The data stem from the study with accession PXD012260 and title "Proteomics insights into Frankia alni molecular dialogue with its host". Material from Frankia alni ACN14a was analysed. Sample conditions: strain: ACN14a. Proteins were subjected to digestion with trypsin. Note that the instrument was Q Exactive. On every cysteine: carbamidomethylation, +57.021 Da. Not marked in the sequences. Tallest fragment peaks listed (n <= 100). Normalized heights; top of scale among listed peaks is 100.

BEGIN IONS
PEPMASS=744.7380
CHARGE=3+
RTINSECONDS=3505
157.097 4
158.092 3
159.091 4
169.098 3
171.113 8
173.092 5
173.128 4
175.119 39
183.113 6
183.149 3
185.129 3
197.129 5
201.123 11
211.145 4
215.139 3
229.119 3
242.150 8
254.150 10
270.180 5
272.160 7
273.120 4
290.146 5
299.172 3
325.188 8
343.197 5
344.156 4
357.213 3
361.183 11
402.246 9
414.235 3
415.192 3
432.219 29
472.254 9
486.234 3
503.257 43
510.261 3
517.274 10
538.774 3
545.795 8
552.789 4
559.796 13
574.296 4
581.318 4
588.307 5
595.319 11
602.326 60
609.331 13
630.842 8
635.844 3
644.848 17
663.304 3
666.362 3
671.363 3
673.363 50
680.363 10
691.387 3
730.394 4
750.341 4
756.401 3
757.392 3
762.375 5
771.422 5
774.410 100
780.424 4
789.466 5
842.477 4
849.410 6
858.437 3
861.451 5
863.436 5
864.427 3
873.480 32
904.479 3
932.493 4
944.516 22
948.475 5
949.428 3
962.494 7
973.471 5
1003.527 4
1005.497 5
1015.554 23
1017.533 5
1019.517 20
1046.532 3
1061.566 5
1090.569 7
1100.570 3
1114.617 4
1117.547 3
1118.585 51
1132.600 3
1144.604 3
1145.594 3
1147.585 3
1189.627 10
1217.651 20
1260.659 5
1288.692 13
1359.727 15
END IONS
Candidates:
* GVLSPVHVDDVVAAVTAVAAADR (0.99)
Chemical formula: C97H162N28O32 | Calculated mass: 2231.1910 Da | Share of listed intensity explained: 75% | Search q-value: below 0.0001 | Protein's organism: Frankia alni | Precursor neutral mass: 2231.192 Da
Ion assignments: 175.12 (y1+); 290.15 (y2+); 361.18 (y3+); 432.22 (y4+); 503.26 (y5+); 602.33 (y6+); 673.36 (y7+); 774.41 (y8+); 873.48 (y9+); 944.52 (y10+); 1015.55 (y11+); 1114.62 (y12+); 157.10 (b2+); 270.18 (b3+); 357.21 (b4+); 789.47 (b8+); 1019.52 (b10+); 510.26 (b10++); 1118.59 (b11+); 559.80 (b11++); 1217.65 (b12+); 609.33 (b12++); 1288.69 (b13+); 644.85 (b13++); 1359.73 (b14+); 680.36 (b14++); 780.42 (b16++); 158.09 (y1-NH3+); 273.12 (y2-NH3+); 344.16 (y3-NH3+); 415.19 (y4-NH3+); 486.23 (y5-NH3+); 756.40 (y8-H2O+); 1100.57 (b11-H2O+); 635.84 (b13-H2O++); 671.36 (b14-H2O++); 771.42 (b16-H2O++); 171.11 (internal VA); 173.09 (internal TA); 173.13 (internal LS-CO); 183.11 (internal LS-H2O); 197.13 (internal PV); 201.12 (internal LS); 242.15 (internal VAA); 254.15 (internal AVT-H2O); 272.16 (internal AVT); 343.20 (internal AAVT)